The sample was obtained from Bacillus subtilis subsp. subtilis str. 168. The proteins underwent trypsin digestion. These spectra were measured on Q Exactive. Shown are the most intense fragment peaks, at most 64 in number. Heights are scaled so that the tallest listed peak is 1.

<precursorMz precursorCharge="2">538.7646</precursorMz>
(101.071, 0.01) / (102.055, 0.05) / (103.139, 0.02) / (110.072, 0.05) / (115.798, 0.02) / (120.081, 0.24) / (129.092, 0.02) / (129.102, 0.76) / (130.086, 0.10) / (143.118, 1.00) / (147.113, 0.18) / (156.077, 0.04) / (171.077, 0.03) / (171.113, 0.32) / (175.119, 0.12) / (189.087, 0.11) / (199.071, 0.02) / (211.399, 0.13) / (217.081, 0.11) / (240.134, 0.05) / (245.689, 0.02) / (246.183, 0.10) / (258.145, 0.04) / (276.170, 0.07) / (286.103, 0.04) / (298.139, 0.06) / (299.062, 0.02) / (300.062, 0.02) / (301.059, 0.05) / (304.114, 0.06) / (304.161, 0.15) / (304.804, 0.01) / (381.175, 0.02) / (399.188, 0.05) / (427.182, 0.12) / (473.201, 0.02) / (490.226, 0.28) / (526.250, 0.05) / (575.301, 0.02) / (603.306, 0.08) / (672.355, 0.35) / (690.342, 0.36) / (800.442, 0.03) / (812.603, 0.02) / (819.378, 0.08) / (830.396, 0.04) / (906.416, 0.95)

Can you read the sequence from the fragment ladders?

Precursor m/z 538.7646, charge 2+, neutral mass 1075.515 Da.

The y series is read from the C-terminus and starts from water plus a proton (19.018):
y1 175.119: +156.101 = R
y2 304.161: +129.042 = E
y(n) 490.226: +186.065 = perhaps W, or A + D, or E + G (order unknown)
y(n) 603.306: +113.080 = L/I
y(n) 690.342: +87.036 = S
y(n) 819.378: +129.036 = E
y(n) 906.416: +87.038 = S
Step from the last y ion to MH+: 170.11 = perhaps A + V, or G + L/I (order unknown)

b ions in order from the N-terminus, measured from a proton (1.007):
b2 171.113: +170.106 = perhaps A + V, or G + L/I (order unknown)
b3 258.145: +87.032 = S

Reading, N- to C-terminus: (170.106 Da)SESL(186.065 Da)ER (unresolved stretches are given as masses). Any L could be I.

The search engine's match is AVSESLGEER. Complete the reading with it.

The gap of 170.106 is AV, calculated 170.106.
The gap of 186.065 is GE, calculated 186.064.
Its calculated mass is 1075.515 Da, and the precursor gives 1075.515.

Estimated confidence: almost certain
Peak assignments:
102.055 → E immonium
143.118 → a2
171.113 → b2
175.119 → y1
189.087 → internal-SE-CO
199.071 → internal-SE-H2O
217.081 → internal-SE
240.134 → b3-H2O
258.145 → b3
286.103 → internal-SES-H2O
304.114 → internal-SES
304.161 → y2
473.201 → y4-NH3
490.226 → y4
603.306 → y5
690.342 → y6
819.378 → y7
906.416 → y8